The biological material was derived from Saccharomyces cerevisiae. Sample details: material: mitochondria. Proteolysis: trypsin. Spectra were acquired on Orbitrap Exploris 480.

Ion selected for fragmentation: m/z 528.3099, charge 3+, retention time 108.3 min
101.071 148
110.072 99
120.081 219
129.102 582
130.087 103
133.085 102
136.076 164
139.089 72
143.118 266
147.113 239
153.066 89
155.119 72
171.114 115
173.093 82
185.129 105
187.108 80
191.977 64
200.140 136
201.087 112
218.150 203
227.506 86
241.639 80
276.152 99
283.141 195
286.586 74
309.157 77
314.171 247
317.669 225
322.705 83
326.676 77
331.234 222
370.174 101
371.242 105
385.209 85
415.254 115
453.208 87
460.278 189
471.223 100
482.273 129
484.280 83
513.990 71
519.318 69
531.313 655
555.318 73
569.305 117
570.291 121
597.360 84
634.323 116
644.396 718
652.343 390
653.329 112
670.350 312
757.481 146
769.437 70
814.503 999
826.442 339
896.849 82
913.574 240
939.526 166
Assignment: KAPGQSTVGLLAQ[+0.9840]LAK
Probability correct: 0.99
Competing matches: none
Modifications: deamidation on Q13; Molecular formula: C70H123N19O22; Precursor mass error: -0.7 ppm; Matched intensity: 77%; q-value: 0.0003; Species: Saccharomyces cerevisiae; Neutral mass: 1581.908 Da
Ion assignments:
  101.071 immonium Q
  129.102 y1-H2O
  130.087 y1-NH3
  143.118 int. GL-CO
  147.113 y1
  171.114 int. GL
  173.093 int. AQ[+0.9840]-CO
  185.129 int. LA
  200.140 b2
  201.087 int. AQ[+0.9840]
  218.150 y2
  241.639 b5 2+
  276.152 b6-H2O 2+
  283.141 int. PGQ
  314.171 int. LAQ[+0.9840]
  322.705 y6 2+
  326.676 b7-H2O 2+
  331.234 y3
  370.174 int. PGQS
  385.209 b8 2+
  460.278 y4
  471.223 int. PGQST
  482.273 b5
  531.313 y5
  569.305 b6
  570.291 int. PGQSTV
  644.396 y6
  652.343 b7-H2O
  653.329 b7-NH3
  670.350 b7
  757.481 y7
  814.503 y8
  826.442 b9
  913.574 y9
  939.526 b10